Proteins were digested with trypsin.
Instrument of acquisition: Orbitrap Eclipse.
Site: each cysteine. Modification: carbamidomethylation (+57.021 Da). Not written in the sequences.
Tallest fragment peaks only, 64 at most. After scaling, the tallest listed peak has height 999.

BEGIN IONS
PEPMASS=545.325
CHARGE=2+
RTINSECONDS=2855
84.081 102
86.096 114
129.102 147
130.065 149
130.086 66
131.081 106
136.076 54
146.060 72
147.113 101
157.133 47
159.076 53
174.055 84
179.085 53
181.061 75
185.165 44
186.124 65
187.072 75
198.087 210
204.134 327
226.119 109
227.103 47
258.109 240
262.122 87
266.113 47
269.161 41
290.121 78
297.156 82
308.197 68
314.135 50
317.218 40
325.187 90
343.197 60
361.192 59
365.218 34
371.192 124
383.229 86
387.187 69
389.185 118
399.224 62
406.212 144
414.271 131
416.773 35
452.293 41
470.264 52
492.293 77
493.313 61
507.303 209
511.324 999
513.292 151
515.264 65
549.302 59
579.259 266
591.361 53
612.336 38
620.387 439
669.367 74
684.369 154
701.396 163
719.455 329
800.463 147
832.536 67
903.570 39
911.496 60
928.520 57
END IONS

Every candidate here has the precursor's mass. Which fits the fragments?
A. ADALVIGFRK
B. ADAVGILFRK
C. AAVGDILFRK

A
Tally of matched b and y ions: 12 for A, 7 for B and 1 for C.

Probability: 99%
Peaks accounted for: 84.081: immonium K-NH3 | 86.096: immonium L/I | 129.102: y1-H2O | 130.086: y1-NH3 | 147.113: y1 | 159.076: a2 | 187.072: b2 | 258.109: b3 | 343.197: a4 | 371.192: b4 | 399.224: int(DALV) | 416.773: y7++ | 452.293: y8++ | 470.264: b5 | 507.303: y4 | 620.387: y5 | 719.455: y6 | 832.536: y7 | 903.570: y8